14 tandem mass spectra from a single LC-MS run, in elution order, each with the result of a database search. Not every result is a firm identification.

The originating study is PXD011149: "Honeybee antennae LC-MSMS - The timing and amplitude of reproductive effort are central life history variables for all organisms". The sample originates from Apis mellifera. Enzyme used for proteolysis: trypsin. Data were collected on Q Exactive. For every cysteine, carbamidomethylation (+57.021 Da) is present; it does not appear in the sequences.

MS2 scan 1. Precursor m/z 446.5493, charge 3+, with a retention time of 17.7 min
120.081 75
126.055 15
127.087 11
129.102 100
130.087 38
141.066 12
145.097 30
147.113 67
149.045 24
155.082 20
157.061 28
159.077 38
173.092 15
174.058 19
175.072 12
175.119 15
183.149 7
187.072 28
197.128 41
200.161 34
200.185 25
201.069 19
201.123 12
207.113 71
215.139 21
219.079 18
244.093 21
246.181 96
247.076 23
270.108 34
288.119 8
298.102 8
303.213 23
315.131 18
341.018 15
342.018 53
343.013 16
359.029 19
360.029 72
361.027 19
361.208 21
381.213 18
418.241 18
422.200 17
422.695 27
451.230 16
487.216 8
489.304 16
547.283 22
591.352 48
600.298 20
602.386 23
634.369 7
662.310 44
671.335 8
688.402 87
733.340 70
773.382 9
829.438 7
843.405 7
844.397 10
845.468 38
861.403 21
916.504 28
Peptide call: ELSFQADEDRK
How sure: very high
Formula: C56H88N16O22 | Source protein: Myosin heavy chain, muscle isoform X13 (LOC409843, A0A7M7IMM0) | Position in protein: 1853-1863
Peak annotations: imm F at 120.081, y1-H2O at 129.102, y1-NH3 at 130.087, y1 at 147.113, a2 at 215.139, y2 at 303.213, internal QAD at 315.131, y3 at 418.241, y7-H2O^2+ at 422.200, y7-NH3^2+ at 422.695, y4 at 547.283, y5 at 662.310, y6 at 733.340, y7 at 861.403
Probable second peptide in the scan: MDATANELKDVK (3+, m/z 445.56): y2 at 246.181, b2 at 247.076, y3 at 361.208, y4 at 489.304, y5 at 602.386, y7 at 845.468, y8 at 916.504

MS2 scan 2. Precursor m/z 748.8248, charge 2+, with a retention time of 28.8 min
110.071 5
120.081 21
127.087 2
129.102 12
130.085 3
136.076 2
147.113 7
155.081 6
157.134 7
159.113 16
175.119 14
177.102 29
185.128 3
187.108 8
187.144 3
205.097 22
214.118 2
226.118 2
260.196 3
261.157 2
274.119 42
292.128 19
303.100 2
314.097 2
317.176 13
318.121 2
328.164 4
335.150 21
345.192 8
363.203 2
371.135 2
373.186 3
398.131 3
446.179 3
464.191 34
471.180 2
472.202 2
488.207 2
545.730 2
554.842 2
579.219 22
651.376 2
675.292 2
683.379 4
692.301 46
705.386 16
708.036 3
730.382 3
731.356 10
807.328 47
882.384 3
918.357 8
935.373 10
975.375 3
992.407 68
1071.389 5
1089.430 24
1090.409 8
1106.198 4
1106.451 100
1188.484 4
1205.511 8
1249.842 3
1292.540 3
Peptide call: GFSVNGQDIDECR
How sure: very high
Formula: C60H93N19O24S | Source protein: Fibrillin-2 (LOC100577456, A0A7M7MRJ5) | Position in protein: 2397-2409
Peak annotations: imm F at 120.081, internal SV-CO at 159.113, y1 at 175.119, a2 at 177.102, internal SV at 187.108, b2 at 205.097, internal VN at 214.118, b3-H2O at 274.119, b3 at 292.128, y2-NH3 at 318.121, y2 at 335.150, b4-H2O at 373.186, y3-H2O at 446.179, y3 at 464.191, internal QDID at 472.202, y4 at 579.219, y5 at 692.301, y6 at 807.328, y7-NH3 at 918.357, y8-NH3 at 975.375, y8 at 992.407, y9-NH3 at 1089.430, y9 at 1106.451, y10-NH3 at 1188.484, y10 at 1205.511, y11 at 1292.540

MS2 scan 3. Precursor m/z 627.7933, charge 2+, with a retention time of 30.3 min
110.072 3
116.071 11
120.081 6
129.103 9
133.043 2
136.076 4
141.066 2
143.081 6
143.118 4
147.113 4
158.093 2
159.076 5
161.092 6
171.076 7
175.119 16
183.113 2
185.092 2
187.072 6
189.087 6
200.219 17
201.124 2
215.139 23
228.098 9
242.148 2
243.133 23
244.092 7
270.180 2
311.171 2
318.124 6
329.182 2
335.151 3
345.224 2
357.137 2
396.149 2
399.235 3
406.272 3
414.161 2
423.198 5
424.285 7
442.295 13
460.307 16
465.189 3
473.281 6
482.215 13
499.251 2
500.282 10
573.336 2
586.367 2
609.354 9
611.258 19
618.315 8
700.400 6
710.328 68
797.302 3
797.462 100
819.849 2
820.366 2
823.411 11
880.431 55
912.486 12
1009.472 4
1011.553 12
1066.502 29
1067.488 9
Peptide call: STGEGIVEFCR
How sure: very high
Formula: C52H83N15O19S | Source protein: Hrp65 protein isoform X1 (726178, A0A7M7M5V9) | Position in protein: 263-273
Peak annotations: imm F at 120.081, imm C(cam) at 133.043, internal TG-H2O at 141.066, y1-NH3 at 158.093, internal TG at 159.076, a2 at 161.092, b2-H2O at 171.076, y1 at 175.119, internal GE at 187.072, b2 at 189.087, b3-H2O at 228.098, internal GEG at 244.092, internal GIV at 270.180, y2-NH3 at 318.124, y2 at 335.151, b4-H2O at 357.137, b5-H2O at 414.161, y3-NH3 at 465.189, y3 at 482.215, y4 at 611.258, y5 at 710.328, y6 at 823.411, y7 at 880.431, y8 at 1009.472, y9 at 1066.502

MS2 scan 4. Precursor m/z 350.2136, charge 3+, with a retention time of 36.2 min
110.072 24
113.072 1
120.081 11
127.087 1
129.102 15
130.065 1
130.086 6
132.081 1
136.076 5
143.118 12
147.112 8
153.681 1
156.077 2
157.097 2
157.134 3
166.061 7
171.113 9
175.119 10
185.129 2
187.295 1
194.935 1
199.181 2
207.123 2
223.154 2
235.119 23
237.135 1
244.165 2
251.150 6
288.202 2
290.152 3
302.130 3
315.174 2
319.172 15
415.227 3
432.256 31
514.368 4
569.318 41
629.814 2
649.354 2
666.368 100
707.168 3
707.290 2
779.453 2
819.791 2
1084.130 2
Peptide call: VGLLPHLGSR
How sure: very high
Formula: C47H81N15O12 | Source protein: Moesin/ezrin/radixin homolog 1 (LOC408792, A0A7M7L620) | Position in protein: 324-333
Peak annotations: imm H at 110.072, a2 at 129.102, internal GL-CO at 143.118, b2 at 157.097, internal GL at 171.113, y1 at 175.119, internal PH-CO at 207.123, internal HL-CO at 223.154, internal PH at 235.119, internal HL at 251.150, y3 at 319.172, y4-NH3 at 415.227, y4 at 432.256, y5 at 569.318, y6 at 666.368, y7 at 779.453

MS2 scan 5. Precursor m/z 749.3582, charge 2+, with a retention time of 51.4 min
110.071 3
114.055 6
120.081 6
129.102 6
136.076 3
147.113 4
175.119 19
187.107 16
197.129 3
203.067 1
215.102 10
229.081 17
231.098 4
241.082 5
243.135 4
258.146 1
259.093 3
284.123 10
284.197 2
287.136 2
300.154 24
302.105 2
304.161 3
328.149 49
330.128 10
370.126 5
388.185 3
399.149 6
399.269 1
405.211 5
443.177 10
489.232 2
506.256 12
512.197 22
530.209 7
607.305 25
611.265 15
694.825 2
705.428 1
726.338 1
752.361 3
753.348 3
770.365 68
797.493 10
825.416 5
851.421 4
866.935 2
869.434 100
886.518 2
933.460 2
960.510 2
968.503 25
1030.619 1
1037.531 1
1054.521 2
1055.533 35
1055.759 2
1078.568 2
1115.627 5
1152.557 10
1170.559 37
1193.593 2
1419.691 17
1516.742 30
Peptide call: (ac)-ADVDSVVYTTTER
How sure: very high
Formula: C63H100N16O26 | Source protein: Four and a half LIM domains protein 2 isoform X12 (LOC410211, A0A7M7GTX1) | Position in protein: 2-14
Peak annotations: b1 at 114.055, imm Y at 136.076, y1 at 175.119, internal SV at 187.107, internal DS at 203.067, internal DV at 215.102, b2 at 229.081, internal TE at 231.098, y2-NH3 at 287.136, a3 at 300.154, y2 at 304.161, b3 at 328.149, internal DVD at 330.128, y3-NH3 at 388.185, y3 at 405.211, b4 at 443.177, y4-NH3 at 489.232, y4 at 506.256, b5-H2O at 512.197, b5 at 530.209, y5 at 607.305, b6-H2O at 611.265, y6-H2O at 752.361, y6 at 770.365, y7-H2O at 851.421, y7 at 869.434, y8 at 968.503, y9-H2O at 1037.531, y9 at 1055.533, y10-H2O at 1152.557, y10 at 1170.559

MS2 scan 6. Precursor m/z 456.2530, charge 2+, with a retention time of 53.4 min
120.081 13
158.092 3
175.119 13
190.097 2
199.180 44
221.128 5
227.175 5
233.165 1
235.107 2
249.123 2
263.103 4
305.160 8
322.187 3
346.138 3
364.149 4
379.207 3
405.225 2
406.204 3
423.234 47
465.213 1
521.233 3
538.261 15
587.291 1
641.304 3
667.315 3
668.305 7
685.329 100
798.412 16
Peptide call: LIFDTFR
How sure: very high
Formula: C44H66N10O11 | Source protein: Luciferin 4-monooxygenase isoform X1 (726362, A0A7M7FZS7) | Position in protein: 41-47
Peak annotations: imm F at 120.081, y1-NH3 at 158.092, y1 at 175.119, a2 at 199.180, internal TF-CO at 221.128, b2 at 227.175, internal FD-CO at 235.107, internal TF at 249.123, internal FD at 263.103, y2-NH3 at 305.160, y2 at 322.187, internal FDT-H2O at 346.138, internal FDT at 364.149, y3-H2O at 405.225, y3-NH3 at 406.204, y3 at 423.234, y4-NH3 at 521.233, y4 at 538.261, y5-H2O at 667.315, y5-NH3 at 668.305, y5 at 685.329, y6 at 798.412

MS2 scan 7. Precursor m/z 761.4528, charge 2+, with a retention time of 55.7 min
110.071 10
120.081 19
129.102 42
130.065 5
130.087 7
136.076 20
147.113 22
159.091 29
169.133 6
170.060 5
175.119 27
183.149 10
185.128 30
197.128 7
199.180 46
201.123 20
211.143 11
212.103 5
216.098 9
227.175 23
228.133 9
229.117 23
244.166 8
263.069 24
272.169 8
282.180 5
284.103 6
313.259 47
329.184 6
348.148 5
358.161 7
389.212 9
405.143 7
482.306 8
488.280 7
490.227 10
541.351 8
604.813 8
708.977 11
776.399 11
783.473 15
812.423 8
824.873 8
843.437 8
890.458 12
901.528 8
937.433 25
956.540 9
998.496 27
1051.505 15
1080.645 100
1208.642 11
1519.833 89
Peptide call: LLSQPSISITPLPR
How sure: high
Formula: C69H120N18O20 | Source protein: MOG interacting and ectopic P-granules protein 1 (LOC409717, A0A7M7GXU6) | Position in protein: 912-925
Peak annotations: y1 at 175.119, a2 at 199.180, b2 at 227.175, y2 at 272.169, internal LSQ at 329.184, y4 at 482.306, y7 at 783.473, y10 at 1080.645

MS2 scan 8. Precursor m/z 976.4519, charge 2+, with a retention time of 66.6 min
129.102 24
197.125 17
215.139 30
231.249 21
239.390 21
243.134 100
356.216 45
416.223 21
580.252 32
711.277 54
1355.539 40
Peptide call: ELLIQSDEDSLECLCK
How sure: high
Formula: C80H134N20O32S2 | Source protein: Eukaryotic translation initiation factor 4 gamma isoform X1 (Eif4g, A0A7M7L987) | Position in protein: 1310-1325
Peak annotations: y1-H2O at 129.102, a2 at 215.139, b2 at 243.134, b3 at 356.216, y4 at 580.252, y11 at 1355.539

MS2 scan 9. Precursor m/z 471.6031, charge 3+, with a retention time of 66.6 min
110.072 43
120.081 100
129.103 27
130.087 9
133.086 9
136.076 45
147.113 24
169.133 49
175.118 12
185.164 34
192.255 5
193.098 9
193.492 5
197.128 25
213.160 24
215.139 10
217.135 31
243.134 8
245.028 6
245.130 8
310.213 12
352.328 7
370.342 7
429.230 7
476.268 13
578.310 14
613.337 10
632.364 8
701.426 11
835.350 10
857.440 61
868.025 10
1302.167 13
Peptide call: FPVLVPFHTLDK
How sure: high
Formula: C70H105N15O16 | Source protein: ATP-dependent Clp protease ATP-binding subunit clpX-like, mitochondrial isoform X1 (411141, A0A7M7LPV9) | Position in protein: 466-477
Peak annotations: imm H at 110.072, imm F at 120.081, y1-H2O at 129.103, y1-NH3 at 130.087, y1 at 147.113, internal PV-CO at 169.133, internal VL-CO at 185.164, internal PV at 197.128, internal VL at 213.160, internal TL at 215.139, a2 at 217.135, b2 at 245.130, internal PVL at 310.213, y7^2+ at 429.230, y4 at 476.268, y5 at 613.337, y7 at 857.440

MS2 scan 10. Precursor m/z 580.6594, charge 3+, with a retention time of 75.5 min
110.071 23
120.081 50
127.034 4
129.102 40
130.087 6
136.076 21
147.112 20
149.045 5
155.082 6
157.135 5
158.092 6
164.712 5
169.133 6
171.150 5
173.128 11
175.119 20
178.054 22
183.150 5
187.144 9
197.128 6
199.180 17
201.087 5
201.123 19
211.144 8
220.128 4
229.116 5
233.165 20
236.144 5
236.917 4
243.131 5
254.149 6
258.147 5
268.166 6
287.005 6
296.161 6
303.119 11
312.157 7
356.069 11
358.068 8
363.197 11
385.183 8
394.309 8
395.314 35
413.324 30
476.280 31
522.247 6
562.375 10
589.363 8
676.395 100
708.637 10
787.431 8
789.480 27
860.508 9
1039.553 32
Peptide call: EALGPVGAANAISLISTR
How sure: high
Formula: C75H130N22O25 | Source protein: Delta-1-pyrroline-5-carboxylate synthase (LOC412948, A0A7M7MWC8) | Position in protein: 514-531
Peak annotations: y1-NH3 at 158.092, y1 at 175.119, b2 at 201.087, internal GPV at 254.149, internal LGP at 268.166, b3-H2O at 296.161, y3 at 363.197, y4 at 476.280, y5 at 589.363, y6 at 676.395, y7 at 789.480, y8 at 860.508

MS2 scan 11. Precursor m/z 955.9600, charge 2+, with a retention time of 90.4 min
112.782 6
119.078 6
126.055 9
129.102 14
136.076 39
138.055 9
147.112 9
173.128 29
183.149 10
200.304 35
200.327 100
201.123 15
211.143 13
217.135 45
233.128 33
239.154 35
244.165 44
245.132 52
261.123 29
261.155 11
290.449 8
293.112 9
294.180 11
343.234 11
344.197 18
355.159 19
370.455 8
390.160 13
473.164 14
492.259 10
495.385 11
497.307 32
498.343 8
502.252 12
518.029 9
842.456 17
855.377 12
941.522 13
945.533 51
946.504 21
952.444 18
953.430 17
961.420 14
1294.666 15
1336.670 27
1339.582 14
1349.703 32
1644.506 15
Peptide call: MLVLDLNCPVMSDEFK
How sure: high
Formula: C83H135N19O26S3 | Source protein: Innexin (724832, A0A7M7LN93) | Position in protein: 139-154
Peak annotations: y1-H2O at 129.102, y1 at 147.112, a2 at 217.135, b2 at 245.132, y2 at 294.180, b3 at 344.197, y7 at 855.377, y8 at 952.444, y11 at 1339.582

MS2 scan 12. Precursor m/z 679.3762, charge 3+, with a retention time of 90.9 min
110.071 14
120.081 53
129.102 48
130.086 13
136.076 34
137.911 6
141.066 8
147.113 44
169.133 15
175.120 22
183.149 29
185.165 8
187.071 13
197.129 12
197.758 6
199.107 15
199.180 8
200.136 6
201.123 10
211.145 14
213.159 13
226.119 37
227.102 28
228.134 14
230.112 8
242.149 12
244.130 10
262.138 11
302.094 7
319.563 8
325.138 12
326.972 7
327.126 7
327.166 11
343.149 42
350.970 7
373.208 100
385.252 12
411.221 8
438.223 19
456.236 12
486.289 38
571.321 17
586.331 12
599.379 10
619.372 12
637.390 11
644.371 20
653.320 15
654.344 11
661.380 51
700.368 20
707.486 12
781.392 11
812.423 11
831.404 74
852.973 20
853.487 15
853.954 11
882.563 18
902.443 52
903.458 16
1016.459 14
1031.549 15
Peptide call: GELPQTPICTLNILLPEK
How sure: high
Formula: C91H154N22O28S | Source protein: Microtubule-associated protein futsch isoform X1 (LOC409051, A0A7M7L2Y3) | Position in protein: 1485-1502
Peak annotations: y1-H2O at 129.102, y1-NH3 at 130.086, y1 at 147.113, b2 at 187.071, y3 at 373.208, y4 at 486.289, y5 at 599.379

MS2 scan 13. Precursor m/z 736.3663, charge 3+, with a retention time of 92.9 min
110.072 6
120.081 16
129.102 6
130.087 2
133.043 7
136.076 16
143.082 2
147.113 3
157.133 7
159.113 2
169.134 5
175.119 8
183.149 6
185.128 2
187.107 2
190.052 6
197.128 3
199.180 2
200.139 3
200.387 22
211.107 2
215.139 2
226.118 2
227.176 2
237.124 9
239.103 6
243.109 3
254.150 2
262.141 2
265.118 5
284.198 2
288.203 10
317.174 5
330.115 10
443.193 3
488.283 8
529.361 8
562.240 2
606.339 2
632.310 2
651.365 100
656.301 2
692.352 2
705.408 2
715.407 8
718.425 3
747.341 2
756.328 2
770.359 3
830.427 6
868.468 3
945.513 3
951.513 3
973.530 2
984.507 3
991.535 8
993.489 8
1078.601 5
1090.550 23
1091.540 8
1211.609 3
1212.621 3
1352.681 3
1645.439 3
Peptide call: ALSEICGICLPYDNLAEIR
How sure: high
Formula: C95H155N25O31S2 | Source protein: NADH-ubiquinone oxidoreductase 75 kDa subunit, mitochondrial (Ndufs1, A0A7M6W5S3) | Position in protein: 630-648
Peak annotations: imm C(cam) at 133.043, imm Y at 136.076, a2 at 157.133, y1 at 175.119, b2 at 185.128, b3-H2O at 254.150, y2 at 288.203, y4 at 488.283, b6-H2O at 656.301, y6 at 715.407, y7 at 830.427, y8 at 993.489, y9 at 1090.550

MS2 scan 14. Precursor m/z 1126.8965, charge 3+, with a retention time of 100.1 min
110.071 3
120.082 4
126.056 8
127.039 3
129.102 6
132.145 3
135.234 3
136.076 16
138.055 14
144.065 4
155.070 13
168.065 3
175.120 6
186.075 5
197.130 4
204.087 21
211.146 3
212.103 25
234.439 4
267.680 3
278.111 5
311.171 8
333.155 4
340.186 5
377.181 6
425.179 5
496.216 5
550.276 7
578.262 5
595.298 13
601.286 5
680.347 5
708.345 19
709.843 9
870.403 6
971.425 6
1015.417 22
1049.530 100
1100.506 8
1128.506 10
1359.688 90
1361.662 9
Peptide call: VYNFAPELSAGSEEDLVVVPNVPMLSATSQSK
How sure: low
Peak annotations: imm F at 120.082, y1-H2O at 129.102, imm Y at 136.076, internal PN at 212.103, internal YN at 278.111, internal VPN at 311.171, internal NFA at 333.155, internal PEL at 340.186, b3 at 377.181, internal YNF at 425.179, internal YNFA at 496.216, y5 at 550.276, b5-NH3 at 578.262, b5 at 595.298, y13^2+ at 680.347, y7 at 708.345, y10 at 1049.530, y13 at 1359.688